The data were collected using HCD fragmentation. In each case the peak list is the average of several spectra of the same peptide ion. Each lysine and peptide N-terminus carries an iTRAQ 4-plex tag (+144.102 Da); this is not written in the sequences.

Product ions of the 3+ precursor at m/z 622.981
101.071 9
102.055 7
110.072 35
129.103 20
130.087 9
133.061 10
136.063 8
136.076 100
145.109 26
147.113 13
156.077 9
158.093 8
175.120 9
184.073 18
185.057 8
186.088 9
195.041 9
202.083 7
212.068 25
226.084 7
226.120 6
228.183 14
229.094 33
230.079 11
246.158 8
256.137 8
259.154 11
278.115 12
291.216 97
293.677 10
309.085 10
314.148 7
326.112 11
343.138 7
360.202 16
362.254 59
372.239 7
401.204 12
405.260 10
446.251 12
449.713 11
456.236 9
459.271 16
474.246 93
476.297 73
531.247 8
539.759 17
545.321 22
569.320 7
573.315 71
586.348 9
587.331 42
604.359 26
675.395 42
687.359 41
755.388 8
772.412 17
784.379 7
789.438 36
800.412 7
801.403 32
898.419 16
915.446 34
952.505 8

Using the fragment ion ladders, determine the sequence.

The precursor is at m/z 622.981, its charge is 3+, and its neutral mass is 1865.921 Da.

For the y series, read from the C-terminus and start from water plus a proton (19.018):
y1 291.216: +272.198 = K(+144.10)
y2 362.254: +71.038 = A
y3 476.297: +114.043 = N
y4 604.359: +128.062 = Q
y5 675.395: +71.036 = A
y6 789.438: +114.043 = N
y7 952.505: +163.067 = Y
From the last y ion up to MH+: 914.42 = an unresolved gap

b ladder as read from the N-terminus, with a proton (1.007) as the base:
b1 246.158: +245.151 = T with the terminal +144.10
b2 360.202: +114.044 = N
b3 474.246: +114.044 = N
b4 573.315: +99.069 = V
b5 687.359: +114.044 = N
b6 801.403: +114.044 = N
b7 915.446: +114.043 = N

The matching peptide is TNNVNNNYNAQNAK; 1865.922 Da is its calculated mass.

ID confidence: 0.99
Ions assigned:
- 101.071: imm(Q)
- 136.076: imm(Y)
- 145.109: cleaved tag
- 158.093: int. NA-CO
- 186.088: int. NA
- 229.094: int. NN
- 246.158: b1
- 278.115: int. NY
- 291.216: y1
- 314.148: int. NAQ
- 343.138: int. NNN
- 360.202: b2
- 362.254: y2
- 446.251: a3
- 456.236: b3-H2O
- 459.271: y3-NH3
- 474.246: b3
- 476.297: y3
- 545.321: a4
- 573.315: b4
- 586.348: y4-H2O
- 587.331: y4-NH3
- 604.359: y4
- 675.395: y5
- 687.359: b5
- 772.412: y6-NH3
- 784.379: b6-NH3
- 789.438: y6
- 801.403: b6
- 898.419: b7-NH3
- 915.446: b7
- 952.505: y7